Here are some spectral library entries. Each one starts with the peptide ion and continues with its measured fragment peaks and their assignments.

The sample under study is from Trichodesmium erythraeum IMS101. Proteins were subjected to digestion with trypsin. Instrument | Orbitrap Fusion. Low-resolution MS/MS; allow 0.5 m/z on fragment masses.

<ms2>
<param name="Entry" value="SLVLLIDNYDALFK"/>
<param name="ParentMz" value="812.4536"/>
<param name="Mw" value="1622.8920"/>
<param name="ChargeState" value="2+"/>
<mzs>157.9 159.0 173.0 174.1 185.1 199.1 201.0 213.0 227.0 244.0 255.0 294.1 294.9 300.1 301.1 314.1 326.1 385.4 393.1 395.2 399.2 407.1 409.1 413.1 417.0 423.3 425.0 428.3 436.1 440.2 456.1 463.2 464.1 478.1 486.3 494.9 495.4 508.1 509.0 509.3 526.3 534.9 541.7 544.0 562.1 563.9 570.1 575.3 576.2 577.3 579.1 586.3 587.1 588.3 589.3 589.8 593.3 600.3 604.1 614.1 620.8 627.9 639.1 640.0 643.2 648.7 654.0 668.2 673.1 674.2 675.2 692.2 718.1 738.2 741.1 773.2 777.3 788.3 789.3 800.0 802.8 805.2 825.2 854.3 869.3 870.3 887.3 888.4 909.4 918.4 925.8 985.4 986.4 1013.6 1098.4 1098.8 1099.4 1211.4 1212.4 1324.4</mzs>
<intensities>11 11 40 10 11 15 96 22 24 11 13 24 9 100 11 9 24 18 9 15 9 20 12 23 13 11 11 8 8 9 13 9 19 10 10 12 9 24 11 10 11 8 30 10 10 10 11 11 10 11 18 13 9 10 8 13 15 11 10 8 12 9 9 9 9 11 10 14 16 12 18 19 13 13 12 9 11 13 9 8 11 10 9 9 12 25 8 11 9 19 8 34 16 10 50 11 13 28 20 9</intensities>
<label>"" "" "a2" "" "" "" "b2" "" "" "" "" "y2" "" "b3" "" "" "" "" "" "b4-H2O" "" "y3" "" "b4" "" "" "" "" "" "" "" "" "" "y4" "" "" "" "b5-H2O" "b5-H2O isotope" "" "b5" "" "" "" "" "" "" "" "" "" "" "" "" "" "" "" "y5" "" "" "" "" "" "" "" "" "" "" "" "" "" "" "" "" "" "" "" "" "" "" "" "" "" "" "" "" "y7" "" "" "" "" "" "y8" "y8 isotope" "" "y9" "" "" "y10" "y10 isotope" ""</label>
</ms2>
Confidence: almost certain

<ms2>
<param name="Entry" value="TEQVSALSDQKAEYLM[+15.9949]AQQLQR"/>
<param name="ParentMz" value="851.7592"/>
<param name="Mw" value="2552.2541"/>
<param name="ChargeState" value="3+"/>
<mzs>129.1 175.1 200.1 201.1 203.1 231.0 240.2 258.1 272.0 303.1 331.1 341.1 359.1 360.0 414.1 416.2 448.0 458.2 512.3 534.0 544.2 566.1 591.0 598.0 602.2 603.4 605.9 625.1 633.3 643.3 645.2 648.7 649.2 656.2 673.0 685.7 687.7 708.7 709.2 727.6 732.5 737.5 740.3 743.3 743.7 744.3 747.6 751.7 755.3 756.7 760.1 765.7 771.3 771.8 772.4 775.7 779.3 784.6 788.2 798.9 811.8 826.4 827.3 830.9 843.3 846.1 856.6 868.0 869.9 874.9 880.9 881.3 890.4 891.4 892.1 896.8 900.5 912.8 920.4 927.1 939.5 958.1 1003.4 1004.4 1012.1 1016.5 1016.9 1048.9 1065.6 1071.5 1081.2 1102.5 1166.5 1231.4 1232.5 1296.5 1302.6 1303.5 1366.6 1367.5</mzs>
<intensities>35 26 49 21 49 78 34 22 21 24 27 26 78 28 27 28 23 26 25 44 42 23 25 32 28 35 23 77 39 31 45 30 46 23 22 82 48 81 26 28 26 32 21 61 23 43 74 58 30 52 63 37 22 26 53 32 23 38 75 31 43 100 38 23 24 29 36 22 21 27 26 26 30 37 27 21 27 25 22 38 28 41 33 46 35 42 71 27 42 21 32 38 42 53 53 27 58 54 30 27</intensities>
<label>"" "y1" "" "" "a2" "b2" "" "" "" "y2" "a3" "b3-H2O" "b3" "b3 isotope" "" "y3" "" "b4" "" "" "y4" "" "" "" "" "" "" "" "" "" "" "" "" "" "" "" "" "" "" "" "y19+++" "" "" "y6" "" "" "y12++" "" "" "" "" "" "" "" "" "" "" "" "" "" "y13++" "" "" "" "" "" "" "" "y14++" "" "" "" "y7" "" "" "" "" "y15++" "" "" "" "" "y8" "" "" "" "" "y18++" "" "" "" "" "y9" "" "" "" "" "" "y11" "y11 isotope"</label>
</ms2>
Confidence: almost certain

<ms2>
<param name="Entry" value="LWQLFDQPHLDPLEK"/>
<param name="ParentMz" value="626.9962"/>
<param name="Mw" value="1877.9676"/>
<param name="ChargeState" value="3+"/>
<mzs>129.2 130.2 132.0 136.1 141.0 147.0 159.0 170.0 183.1 187.1 197.0 214.1 223.0 224.1 225.0 235.1 240.1 242.0 244.1 258.1 272.1 273.1 276.1 298.1 299.2 300.1 340.1 348.1 372.1 389.2 391.1 393.2 394.0 426.2 428.2 431.1 463.2 464.2 474.6 475.1 486.2 486.6 487.2 495.9 503.1 504.0 504.3 529.7 530.2 530.6 538.7 539.1 574.2 575.2 587.2 596.2 601.3 602.2 614.2 615.2 669.6 670.2 673.3 706.2 710.3 714.3 715.4 726.3 726.7 733.3 738.3 773.3 781.4 781.9 784.2 802.3 803.3 849.3 851.3 852.3 853.3 948.4 949.0 949.4 950.3 962.4 966.4 967.4 1059.3 1063.4 1076.3 1077.4 1078.5 1095.3 1191.5 1192.5 1287.6 1288.6 1338.5 1339.5</mzs>
<intensities>9 13 16 10 64 15 35 19 8 26 14 11 6 7 6 18 7 7 9 22 40 10 28 11 7 39 16 9 11 8 8 8 7 6 14 9 30 12 8 6 100 9 29 6 6 6 7 9 9 9 16 9 15 13 7 12 12 6 12 6 8 13 8 11 9 14 7 9 8 6 8 9 6 25 11 10 6 8 14 10 16 65 6 29 9 6 11 14 10 7 14 29 11 7 13 13 6 6 18 7</intensities>
<label>"" "" "" "" "" "y1" "immonium W" "" "" "" "" "" "" "" "" "" "" "" "" "y2-H2O" "a2" "" "y2" "" "" "b2" "" "" "" "y3" "" "" "" "y7++" "b3" "" "" "" "y8++" "" "y4" "" "" "" "" "" "" "" "" "" "y9++" "" "b9-H2O++" "" "y10-H2O++" "y10++" "y5" "y5 isotope" "" "" "" "y11++ or b5-H2O" "" "" "" "y6" "y6 isotope" "y12++" "" "" "" "" "y13-H2O++" "" "" "b13++" "b6" "" "y7" "" "" "y8" "" "" "" "" "" "" "" "" "y9" "" "" "" "y10" "" "" "" "y11" "y11 isotope"</label>
</ms2>
Confidence: almost certain

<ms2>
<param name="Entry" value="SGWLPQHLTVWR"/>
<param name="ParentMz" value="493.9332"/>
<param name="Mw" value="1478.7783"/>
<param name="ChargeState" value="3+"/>
<mzs>130.1 132.1 136.0 144.8 147.1 159.0 160.0 169.0 170.0 173.1 175.1 183.1 187.0 197.1 198.1 199.1 200.1 222.1 223.1 226.0 227.0 229.0 244.1 249.1 251.1 255.1 256.1 263.0 265.0 272.1 273.2 277.0 284.1 300.0 310.2 314.1 314.5 326.1 331.1 339.1 344.1 356.2 356.6 361.0 363.1 369.1 381.1 402.2 402.9 404.1 406.1 406.6 407.1 411.2 424.2 446.0 452.1 460.2 461.2 461.6 462.2 462.6 475.1 475.7 476.2 501.2 510.2 515.2 516.3 518.6 519.2 530.2 561.2 561.6 562.2 563.2 564.2 565.3 575.2 575.7 579.3 614.4 629.3 648.1 664.3 674.3 674.8 675.3 711.4 712.0 712.4 726.2 758.4 811.4 812.4 855.3 939.4 940.4 1036.5 1037.5</mzs>
<intensities>12 8 48 6 7 91 10 26 7 8 17 10 20 10 8 8 9 8 6 22 9 9 11 45 12 10 10 7 10 13 7 7 8 7 8 10 9 11 27 8 16 42 9 9 13 10 8 8 8 10 33 18 14 8 12 7 42 9 20 19 7 8 11 16 13 12 8 41 9 28 20 8 40 12 18 26 8 12 13 14 7 27 10 7 7 45 7 18 59 10 13 8 13 100 38 12 22 18 15 6</intensities>
<label>"" "" "" "" "" "immonium W" "" "" "" "" "y1" "" "" "" "" "" "" "" "" "" "" "" "" "" "" "" "" "" "" "" "" "" "" "" "" "" "" "" "b3" "" "y2-NH3" "" "" "y2" "" "" "" "" "" "" "y6++" "" "" "" "" "" "" "y3" "" "" "" "" "" "" "" "" "" "" "" "" "y8++" "" "y4" "" "" "" "" "" "y9++" "" "" "" "" "" "" "y5" "" "" "" "" "" "" "" "y6" "y6 isotope" "" "y7" "" "y8" "y8 isotope"</label>
</ms2>
Confidence: almost certain